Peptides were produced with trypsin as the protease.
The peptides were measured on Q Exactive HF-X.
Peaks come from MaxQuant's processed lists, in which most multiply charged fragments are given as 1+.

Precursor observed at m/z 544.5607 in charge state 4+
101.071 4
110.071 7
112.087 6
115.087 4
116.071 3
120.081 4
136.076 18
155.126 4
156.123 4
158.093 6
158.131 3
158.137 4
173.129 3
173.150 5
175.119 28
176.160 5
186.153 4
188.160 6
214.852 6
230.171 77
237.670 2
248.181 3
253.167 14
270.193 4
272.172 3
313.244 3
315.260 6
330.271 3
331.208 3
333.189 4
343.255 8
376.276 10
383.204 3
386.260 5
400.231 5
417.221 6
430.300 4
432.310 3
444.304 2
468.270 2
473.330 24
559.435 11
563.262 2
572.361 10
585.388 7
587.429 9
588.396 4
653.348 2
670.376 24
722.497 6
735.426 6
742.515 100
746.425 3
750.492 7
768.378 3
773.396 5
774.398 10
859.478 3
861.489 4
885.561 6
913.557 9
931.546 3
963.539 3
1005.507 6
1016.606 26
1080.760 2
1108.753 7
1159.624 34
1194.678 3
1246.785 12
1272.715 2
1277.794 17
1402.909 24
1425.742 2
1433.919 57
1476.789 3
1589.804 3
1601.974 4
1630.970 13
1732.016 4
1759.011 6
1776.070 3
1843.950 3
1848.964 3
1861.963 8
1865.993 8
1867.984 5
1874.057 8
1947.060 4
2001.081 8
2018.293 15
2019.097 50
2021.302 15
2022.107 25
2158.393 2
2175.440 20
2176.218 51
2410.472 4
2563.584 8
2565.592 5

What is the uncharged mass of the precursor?
2174.214 Da, i.e. (m/z − 1.00728) × 4.

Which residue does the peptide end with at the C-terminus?
Arginine (R)

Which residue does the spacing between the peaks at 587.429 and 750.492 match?
Gap: 163.063 | Match: tyrosine (Y) | Residue mass: 163.063

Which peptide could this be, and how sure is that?
1. (tmt)-K(tmt)YYMDLK(tmt)ENQR | confident

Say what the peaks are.
101.07 imm Q, 112.09 imm R-NH3, 136.08 imm Y, 158.09 y1-NH3, 175.12 y1, 230.17 intact tag, 417.22 y3, 559.44 a1, 587.43 b1, 722.50 a2, 750.49 b2, 885.56 a3, 913.56 b3, 1016.61 y6, 1159.62 b5, 1272.72 b6, 1425.74 y9, 1759.01 b8